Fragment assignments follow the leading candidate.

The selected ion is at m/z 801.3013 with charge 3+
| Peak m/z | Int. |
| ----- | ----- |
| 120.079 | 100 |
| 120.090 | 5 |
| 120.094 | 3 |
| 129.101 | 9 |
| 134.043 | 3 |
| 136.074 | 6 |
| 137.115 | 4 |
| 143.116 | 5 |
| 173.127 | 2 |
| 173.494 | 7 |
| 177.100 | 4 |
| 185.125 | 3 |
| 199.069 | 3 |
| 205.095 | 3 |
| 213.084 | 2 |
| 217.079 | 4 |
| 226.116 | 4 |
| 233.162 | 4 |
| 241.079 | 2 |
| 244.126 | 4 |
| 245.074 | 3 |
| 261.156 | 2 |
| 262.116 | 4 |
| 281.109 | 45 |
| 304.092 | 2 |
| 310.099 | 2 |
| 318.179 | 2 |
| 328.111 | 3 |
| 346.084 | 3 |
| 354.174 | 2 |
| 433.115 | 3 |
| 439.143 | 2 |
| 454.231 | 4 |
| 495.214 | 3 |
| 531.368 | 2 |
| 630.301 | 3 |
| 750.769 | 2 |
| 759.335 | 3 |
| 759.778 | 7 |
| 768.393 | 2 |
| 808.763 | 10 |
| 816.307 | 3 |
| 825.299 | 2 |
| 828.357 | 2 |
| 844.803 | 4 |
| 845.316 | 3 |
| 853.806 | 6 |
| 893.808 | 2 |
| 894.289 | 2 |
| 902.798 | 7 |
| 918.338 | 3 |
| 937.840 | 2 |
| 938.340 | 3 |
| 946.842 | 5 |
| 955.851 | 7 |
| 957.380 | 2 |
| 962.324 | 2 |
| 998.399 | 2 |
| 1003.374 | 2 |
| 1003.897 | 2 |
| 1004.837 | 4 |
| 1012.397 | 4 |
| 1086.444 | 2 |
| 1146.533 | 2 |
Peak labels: y1 at 134.043; y2 at 281.109; b2 at 245.074; b5 at 630.301; b6 at 759.335; b13²⁺ at 808.763; b15²⁺ at 902.798; b17²⁺ at 1004.837; b7-H3PO4 at 828.357; b9-H3PO4 at 1086.444; b13-H3PO4²⁺ at 759.778; b14-H3PO4²⁺ at 825.299; b15-H3PO4²⁺ at 853.806; b15-NH3²⁺ at 894.289; b17-H3PO4²⁺ at 955.851; b18-H3PO4²⁺ at 1012.397; a2 at 217.079; internal-GF-CO at 177.100; internal-GF at 205.095; internal-LF-CO at 233.162; internal-LF at 261.156; internal-GFG at 262.116; internal-DMG at 304.092; internal-FGL at 318.179; internal-DDD at 346.084; internal-SDDD at 433.115; immonium F at 120.079
Peptide matches:
* DEKKEES[Phospho]EESDDDMGFGLFD (70%)
* DEKKEESEES[Phospho]DDDMGFGLFD (30%)
Precursor neutral mass: 2400.882 Da

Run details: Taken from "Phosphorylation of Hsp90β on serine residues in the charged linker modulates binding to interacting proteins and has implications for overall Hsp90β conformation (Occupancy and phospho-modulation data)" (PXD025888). The biological material was derived from Homo sapiens. The mass spectrometer was Orbitrap Fusion.